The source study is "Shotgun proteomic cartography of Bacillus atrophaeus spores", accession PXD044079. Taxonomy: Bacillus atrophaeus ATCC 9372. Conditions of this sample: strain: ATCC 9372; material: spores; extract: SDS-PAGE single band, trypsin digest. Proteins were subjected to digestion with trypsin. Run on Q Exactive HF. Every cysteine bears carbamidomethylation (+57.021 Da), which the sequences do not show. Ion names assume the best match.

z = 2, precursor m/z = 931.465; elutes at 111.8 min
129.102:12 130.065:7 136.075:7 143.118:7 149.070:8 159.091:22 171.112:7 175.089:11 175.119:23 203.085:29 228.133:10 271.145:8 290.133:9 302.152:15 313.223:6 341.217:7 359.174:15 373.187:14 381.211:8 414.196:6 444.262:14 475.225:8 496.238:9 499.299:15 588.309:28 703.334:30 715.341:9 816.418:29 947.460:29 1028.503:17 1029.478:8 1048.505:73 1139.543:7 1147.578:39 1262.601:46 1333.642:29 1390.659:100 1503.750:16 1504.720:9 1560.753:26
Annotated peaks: 175.119 y1, 475.225 y4, 588.309 y5, 703.334 y6, 816.418 y7, 947.460 y8, 1048.505 y9, 1147.578 y10, 1262.601 y11, 1333.642 y12, 1390.659 y13, 1503.750 y14, 1560.753 y15, 203.085 b2, 302.152 b3, 359.174 b4, 715.341 b8, 175.089 a2, 143.118 internal-AV-CO, 171.112 internal-AV, 228.133 internal-LN, 341.217 internal-AVGL, 414.196 internal-DLNA
Assignment: MAVGLGADVTMIDLNADR (prob. 99%)
Monoisotopic mass: 1860.9074 Da
Intensity explained: 77%
Cleavages seen: 14 of 17
Source protein: Alanine dehydrogenase (BATR1942_13785, A0ABM5M0W5)
Species: Bacillus atrophaeus
Order taken from the database: M1-A2, N15-D17